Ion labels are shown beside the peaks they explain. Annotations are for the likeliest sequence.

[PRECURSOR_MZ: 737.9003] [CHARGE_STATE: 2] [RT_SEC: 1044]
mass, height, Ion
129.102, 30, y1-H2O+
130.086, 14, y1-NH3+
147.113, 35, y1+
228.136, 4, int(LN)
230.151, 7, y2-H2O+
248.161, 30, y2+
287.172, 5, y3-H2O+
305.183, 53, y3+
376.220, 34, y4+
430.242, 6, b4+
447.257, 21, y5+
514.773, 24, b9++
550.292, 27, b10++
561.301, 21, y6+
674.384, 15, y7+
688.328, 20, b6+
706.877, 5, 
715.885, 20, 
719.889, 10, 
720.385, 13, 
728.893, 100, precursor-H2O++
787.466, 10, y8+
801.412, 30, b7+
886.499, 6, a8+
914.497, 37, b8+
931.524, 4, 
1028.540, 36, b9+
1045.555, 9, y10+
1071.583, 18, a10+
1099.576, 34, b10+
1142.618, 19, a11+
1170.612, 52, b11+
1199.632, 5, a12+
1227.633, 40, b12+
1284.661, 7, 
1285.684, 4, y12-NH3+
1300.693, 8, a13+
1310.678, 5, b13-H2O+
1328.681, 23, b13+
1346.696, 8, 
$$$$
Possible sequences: {"ATTREEILNAAGTK": 0.99}
Molecular formula: C61H107N19O23 | Matched intensity: 92% | Backbone bonds with an ion: 9 of 13 | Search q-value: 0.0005 | Protein: Coenzyme F420 hydrogenase subunit beta (fruB, Q6LXG6) | Taxon: Methanococcus maripaludis | Measured neutral mass: 1473.786 Da | Order not fixed by the main ion series: A1-R4

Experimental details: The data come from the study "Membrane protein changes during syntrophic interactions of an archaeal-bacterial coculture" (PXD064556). The study's record names Nitratidesulfovibrio vulgaris str. Hildenborough and Methanococcus maripaludis S2. Recorded for this sample: treatment: monoculture; material: whole cells; medium: CCMA medium, anaerobic, 37 °C; time: stationary phase. Protein cleavage by trypsin. Note that the data were acquired on Orbitrap Exploris 480 with HCD fragmentation.